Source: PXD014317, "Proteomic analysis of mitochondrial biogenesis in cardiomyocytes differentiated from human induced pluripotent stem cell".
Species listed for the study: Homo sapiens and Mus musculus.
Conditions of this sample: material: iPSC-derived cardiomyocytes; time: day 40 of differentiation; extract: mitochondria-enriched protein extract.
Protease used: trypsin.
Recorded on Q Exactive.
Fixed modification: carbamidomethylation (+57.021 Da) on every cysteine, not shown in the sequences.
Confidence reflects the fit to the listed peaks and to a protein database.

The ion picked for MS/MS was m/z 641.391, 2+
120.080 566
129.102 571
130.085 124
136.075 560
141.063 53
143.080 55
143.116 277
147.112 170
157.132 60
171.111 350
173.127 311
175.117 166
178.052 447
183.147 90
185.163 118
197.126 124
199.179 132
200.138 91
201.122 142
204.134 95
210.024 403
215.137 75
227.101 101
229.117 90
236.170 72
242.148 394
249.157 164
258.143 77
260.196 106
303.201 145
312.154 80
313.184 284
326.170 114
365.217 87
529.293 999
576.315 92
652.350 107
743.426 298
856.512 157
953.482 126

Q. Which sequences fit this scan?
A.
1. AVAALLTIPEVGK (near certain, 99%)

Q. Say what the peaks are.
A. y1 147.112 | y2 204.134 | y3 303.201 | y5 529.293 | y7 743.426 | y8 856.512 | b2 171.111 | b3 242.148 | b4 313.184 | y1-H2O 129.102 | y1-NH3 130.085 | a2 143.116 | internal PEV 326.170